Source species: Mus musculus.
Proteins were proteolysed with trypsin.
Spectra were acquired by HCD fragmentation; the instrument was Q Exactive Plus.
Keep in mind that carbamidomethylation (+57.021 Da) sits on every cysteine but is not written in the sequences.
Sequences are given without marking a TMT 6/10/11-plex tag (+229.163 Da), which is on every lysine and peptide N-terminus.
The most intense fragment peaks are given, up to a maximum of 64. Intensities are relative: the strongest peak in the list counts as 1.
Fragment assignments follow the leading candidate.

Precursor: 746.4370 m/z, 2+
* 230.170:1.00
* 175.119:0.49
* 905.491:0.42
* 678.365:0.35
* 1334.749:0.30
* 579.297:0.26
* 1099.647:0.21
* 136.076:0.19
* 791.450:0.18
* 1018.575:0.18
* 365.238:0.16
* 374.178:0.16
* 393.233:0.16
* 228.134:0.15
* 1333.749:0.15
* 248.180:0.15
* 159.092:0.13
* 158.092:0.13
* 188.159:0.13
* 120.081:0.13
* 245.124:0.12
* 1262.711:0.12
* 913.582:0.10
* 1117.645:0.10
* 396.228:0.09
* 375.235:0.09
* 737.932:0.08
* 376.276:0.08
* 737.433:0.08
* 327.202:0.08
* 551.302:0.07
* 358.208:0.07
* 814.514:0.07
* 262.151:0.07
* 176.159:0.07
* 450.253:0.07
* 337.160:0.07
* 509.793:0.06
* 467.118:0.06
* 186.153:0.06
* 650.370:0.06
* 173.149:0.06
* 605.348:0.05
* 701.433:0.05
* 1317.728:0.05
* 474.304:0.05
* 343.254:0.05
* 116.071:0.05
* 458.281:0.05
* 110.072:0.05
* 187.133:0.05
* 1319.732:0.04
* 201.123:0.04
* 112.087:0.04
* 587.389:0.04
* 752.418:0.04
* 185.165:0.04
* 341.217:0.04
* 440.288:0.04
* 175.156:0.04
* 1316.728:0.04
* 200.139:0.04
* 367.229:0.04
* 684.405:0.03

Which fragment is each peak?
175.119  y1
262.151  y2
375.235  y3
474.304  y4
587.389  y5
701.433  y6
814.514  y7
913.582  y8
1099.647  y10
393.233  b1
450.253  b2
579.297  b3
678.365  b4
791.450  b5
905.491  b6
1018.575  b7
1117.645  b8
158.092  y1-NH3
245.124  y2-NH3
358.208  y3-NH3
684.405  y6-NH3
365.238  a1
551.302  a3
650.370  a4
737.433  p-H2O++
737.932  p-NH3++
200.139  int(LN-CO)
201.123  int(LS)
228.134  int(LN)
327.202  int(VLN)
341.217  int(LNL)
440.288  int(VLNL)
112.087  R-NH3 immonium
136.076  Y immonium
230.170  cleaved tag

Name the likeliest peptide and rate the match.
YGEVLNLVLSR
Confidence: 0.99

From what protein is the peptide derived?
DnaJ homolog subfamily C member 17 (Dnajc17, Q91WT4), residues 201 to 211.